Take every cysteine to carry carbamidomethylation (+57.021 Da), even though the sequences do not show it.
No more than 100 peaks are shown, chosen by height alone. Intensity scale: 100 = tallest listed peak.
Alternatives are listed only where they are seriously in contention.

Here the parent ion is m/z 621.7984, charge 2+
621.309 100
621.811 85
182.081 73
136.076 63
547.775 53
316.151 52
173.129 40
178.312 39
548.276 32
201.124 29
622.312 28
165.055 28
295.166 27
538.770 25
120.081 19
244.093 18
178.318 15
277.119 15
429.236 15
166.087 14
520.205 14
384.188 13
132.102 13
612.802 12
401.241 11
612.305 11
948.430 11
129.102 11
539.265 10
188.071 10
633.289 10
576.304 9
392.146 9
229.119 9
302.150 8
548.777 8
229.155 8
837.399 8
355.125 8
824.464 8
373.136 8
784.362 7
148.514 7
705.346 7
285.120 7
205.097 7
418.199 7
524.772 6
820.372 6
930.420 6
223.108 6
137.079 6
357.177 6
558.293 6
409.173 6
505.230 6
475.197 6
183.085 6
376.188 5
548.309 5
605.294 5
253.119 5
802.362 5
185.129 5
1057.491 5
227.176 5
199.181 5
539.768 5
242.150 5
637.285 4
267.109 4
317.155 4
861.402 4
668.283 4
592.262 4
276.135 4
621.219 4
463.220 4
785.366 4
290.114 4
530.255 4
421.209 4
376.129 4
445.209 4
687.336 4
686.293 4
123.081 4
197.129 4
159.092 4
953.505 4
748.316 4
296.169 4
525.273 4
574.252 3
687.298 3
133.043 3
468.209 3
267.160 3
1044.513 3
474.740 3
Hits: {"SLDIFEDQLY": "firm, 99%"}
PTMs: none; Molecular formula: C57H83N11O20; Monoisotopic mass: 1241.5816 Da; Mass error: +0.5 ppm; Matched intensity: 37%; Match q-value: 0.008; Taxon: Homo sapiens; Measured neutral mass: 1241.582 Da; Order not fixed by the main ion series: S1-L2
Fragment ions:
120.081,immonium F
136.076,immonium Y
137.079,immonium Y isotope
173.129,a2
182.081,y1
183.085,y1 isotope
201.124,b2
295.166,y2
296.169,y2 isotope
316.151,b3
317.155,b3 isotope
355.125,internal-EDQ-18
357.177,internal-DQL
373.136,internal-EDQ
376.188,internal-DIF
392.146,internal-FED
401.241,a4
429.236,b4
505.230,internal-DIFE
520.205,internal-FEDQ
548.309,a5
558.293,b5-18
576.304,b5
687.336,b6-18
705.346,b6
802.362,b7-18
820.372,b7
930.420,b8-18
948.430,b8

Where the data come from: The sample derives from Homo sapiens. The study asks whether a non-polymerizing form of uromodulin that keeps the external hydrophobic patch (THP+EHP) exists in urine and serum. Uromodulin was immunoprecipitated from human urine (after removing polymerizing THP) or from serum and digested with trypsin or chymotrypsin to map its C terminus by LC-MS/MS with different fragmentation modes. Sample conditions: method: Orbitrap Fusion Lumos, chymotrypsin digest, EThcD. Proteins were proteolysed with chymotrypsin. Method used for fragmentation: HCD.